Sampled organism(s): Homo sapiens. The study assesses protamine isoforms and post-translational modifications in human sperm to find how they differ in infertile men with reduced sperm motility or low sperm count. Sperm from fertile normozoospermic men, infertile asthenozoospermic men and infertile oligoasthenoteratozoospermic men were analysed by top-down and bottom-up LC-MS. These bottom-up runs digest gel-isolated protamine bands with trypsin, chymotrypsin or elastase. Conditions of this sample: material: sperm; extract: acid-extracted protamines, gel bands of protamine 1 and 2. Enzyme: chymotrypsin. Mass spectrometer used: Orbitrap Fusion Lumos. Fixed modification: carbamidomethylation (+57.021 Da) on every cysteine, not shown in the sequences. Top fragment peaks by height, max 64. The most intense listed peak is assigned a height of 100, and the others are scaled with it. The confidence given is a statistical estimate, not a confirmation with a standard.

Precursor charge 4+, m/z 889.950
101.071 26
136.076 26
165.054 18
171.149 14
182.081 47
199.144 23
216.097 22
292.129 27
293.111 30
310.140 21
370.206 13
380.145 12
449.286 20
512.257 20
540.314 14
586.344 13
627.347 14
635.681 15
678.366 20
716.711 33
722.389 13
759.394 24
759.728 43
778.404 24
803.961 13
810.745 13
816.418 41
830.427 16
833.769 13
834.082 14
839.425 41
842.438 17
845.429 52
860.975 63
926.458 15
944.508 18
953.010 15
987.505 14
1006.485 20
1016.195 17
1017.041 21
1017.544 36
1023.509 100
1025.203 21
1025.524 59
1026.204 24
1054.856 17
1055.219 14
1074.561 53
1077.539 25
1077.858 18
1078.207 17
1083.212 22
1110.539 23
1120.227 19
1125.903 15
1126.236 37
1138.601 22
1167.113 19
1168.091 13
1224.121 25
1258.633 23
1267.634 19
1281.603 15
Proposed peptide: VVIHHKGGKAHRGTQNPSQDQGNSPSGKGISSQY 0.99
Mods: none
Theoretical neutral mass: 3555.7679 Da
Bond coverage: 18 of 33
Precursor neutral mass: 3555.771 Da
Specificity: one end was not made by the enzyme
Order taken from the database: I3-H4, K6-Q15, P17-S18, G27-G29
Fragment ions: 1023.509 y10+; 860.975 b16++; 1074.561 b20++; 845.429 b24+++; 182.081 y1+; 759.728 b21+++ 13C; 839.425 y8+; 816.418 b23+++; 1126.236 b33+++ 13C; 1017.544 b19++ 13C; 716.711 b20+++; 293.111 y2-NH3+; 292.129 y2-H2O+; 101.071 Imm-Q; 136.076 Imm-Y; 1224.121 b23++; 778.404 b22+++; 759.394 b21+++; 1110.539 y11+; 199.144 b2+; 1258.633 b24-H2O++; 216.097 int SQ; 1083.212 b32+++; 1138.601 b21++; 310.140 y2+; 1025.203 b30+++; 1017.041 b19++; 449.286 b4+; 678.366 b19+++; 512.257 y10++; 1006.485 y10-NH3+; 1120.227 y32+++; 1267.634 b24++; 1167.113 b22++; 944.508 b18-NH3++; 1125.903 b33+++; 953.010 b18++; 1281.603 y13+; 926.458 y9+; 635.681 b18+++; 987.505 b29+++; 540.314 int PSGKGI; 171.149 a2+; 370.206 int PSGK; 803.961 b15++; 586.344 b5+; 380.145 y3-NH3+